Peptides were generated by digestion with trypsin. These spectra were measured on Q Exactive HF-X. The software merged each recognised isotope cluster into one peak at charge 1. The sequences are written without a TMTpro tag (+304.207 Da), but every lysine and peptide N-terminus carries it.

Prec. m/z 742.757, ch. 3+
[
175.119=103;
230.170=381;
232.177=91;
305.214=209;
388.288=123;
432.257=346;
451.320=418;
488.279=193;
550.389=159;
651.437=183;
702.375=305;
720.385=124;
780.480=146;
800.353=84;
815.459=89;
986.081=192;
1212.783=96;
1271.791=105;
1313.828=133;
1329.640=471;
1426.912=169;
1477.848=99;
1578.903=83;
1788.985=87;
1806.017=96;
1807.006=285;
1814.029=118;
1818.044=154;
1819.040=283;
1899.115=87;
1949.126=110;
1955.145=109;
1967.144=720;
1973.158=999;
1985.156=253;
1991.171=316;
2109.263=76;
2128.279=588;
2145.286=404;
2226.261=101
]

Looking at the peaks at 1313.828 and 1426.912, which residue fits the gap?
The observed gap, 113.084, agrees with the residue mass of leucine or isoleucine (L/I), 113.084.

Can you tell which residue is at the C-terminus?
K = lysine.

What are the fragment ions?
y1 +K 451.320; y2 +V 550.389; y3 +T 651.437; y4 +E 780.480; y5 +K 1212.783; y6 +T 1313.828; y7 +I 1426.912; b5 800.353; b3-H3PO4 488.279; b5-H3PO4 702.375; b6-H3PO4 815.459; b9-H3PO4 1477.848; b10-H3PO4 1578.903; parent 2226.261; intact tag 305.214

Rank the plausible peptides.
{"GGS[Phospho]VDITKETVK": "secure, 99%"}

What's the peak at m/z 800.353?
Peak at m/z 800.353, assigned b5: the first 5 residues (GGSVD), charge 1+.

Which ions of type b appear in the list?
b5.